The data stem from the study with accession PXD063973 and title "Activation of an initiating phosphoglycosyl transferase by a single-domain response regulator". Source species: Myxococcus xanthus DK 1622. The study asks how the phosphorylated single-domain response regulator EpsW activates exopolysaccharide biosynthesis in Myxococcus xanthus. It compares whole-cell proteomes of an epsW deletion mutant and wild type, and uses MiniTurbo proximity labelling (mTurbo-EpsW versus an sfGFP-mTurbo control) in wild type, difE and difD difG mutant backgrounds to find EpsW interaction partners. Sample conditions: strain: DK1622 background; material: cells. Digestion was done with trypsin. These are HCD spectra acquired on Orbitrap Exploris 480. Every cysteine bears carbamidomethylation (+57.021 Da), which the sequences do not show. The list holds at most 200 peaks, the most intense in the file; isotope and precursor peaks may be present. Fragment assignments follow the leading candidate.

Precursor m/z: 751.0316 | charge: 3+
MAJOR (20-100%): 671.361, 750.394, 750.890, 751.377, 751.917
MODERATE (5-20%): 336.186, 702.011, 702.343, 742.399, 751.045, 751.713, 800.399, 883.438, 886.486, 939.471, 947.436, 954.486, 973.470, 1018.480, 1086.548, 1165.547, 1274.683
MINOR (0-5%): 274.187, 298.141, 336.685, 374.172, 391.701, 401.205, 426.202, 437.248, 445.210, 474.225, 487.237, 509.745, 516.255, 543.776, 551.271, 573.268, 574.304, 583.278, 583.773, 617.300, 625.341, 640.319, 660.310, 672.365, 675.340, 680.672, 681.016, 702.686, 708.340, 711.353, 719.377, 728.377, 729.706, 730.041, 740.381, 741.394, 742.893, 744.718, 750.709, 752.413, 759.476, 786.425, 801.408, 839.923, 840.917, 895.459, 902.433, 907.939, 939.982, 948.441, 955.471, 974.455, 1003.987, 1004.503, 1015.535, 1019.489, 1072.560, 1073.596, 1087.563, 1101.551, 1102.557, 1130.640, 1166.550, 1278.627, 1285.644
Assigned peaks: y2 (274.187), y3 (437.248), y4 (574.304), y5 (671.361), y5^2 (336.186), y6 (800.399), y7 (947.436), y7^2 (474.225), y8 (1018.480), y8^2 (509.745), y9 (1165.547), y9^2 (583.278), y10 (1278.627), y11^2 (675.340), y14^2 (839.923), y16^2 (939.471), y17^2 (1003.987), y18^3 (702.011), b3 (374.172), b4 (445.210), b5 (573.268), b6 (660.310), b8 (902.433), b9 (973.470), b10 (1086.548), b16^2 (907.939), y6-H2O^2 (391.701), y8-CH4SO (954.486), y9-CH4SO (1101.551), b9-H2O (955.471), precursor-CH4SO^3 (729.706), int(PEA) (298.141), int(SLEA) (401.205), int(PEAQ) (426.202), y5^2+i (336.685), y5+i (672.365), y18^3+i (702.343), precursor-CH4SO^3+i (730.041), y6+i (801.408), y7+i (948.441), y8+i (1019.489), y9-CH4SO+i (1102.557), y9+i (1166.550)
Top candidate: FPEAQSLEALFAM(ox)EPHYVR (prob. 98%)
Chemical formula: C103H151N25O30S
Calculated mass: 2250.0779 Da
Precursor mass error: -2.2 ppm
Bonds covered: 16 of 18
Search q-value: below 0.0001
Source protein: Peptidase family M22, nonpeptidase-like protein (MXAN_2559, Q1D995)
Protein positions: 212-230
Order not shown by the fragments: L7-E8, V18-R19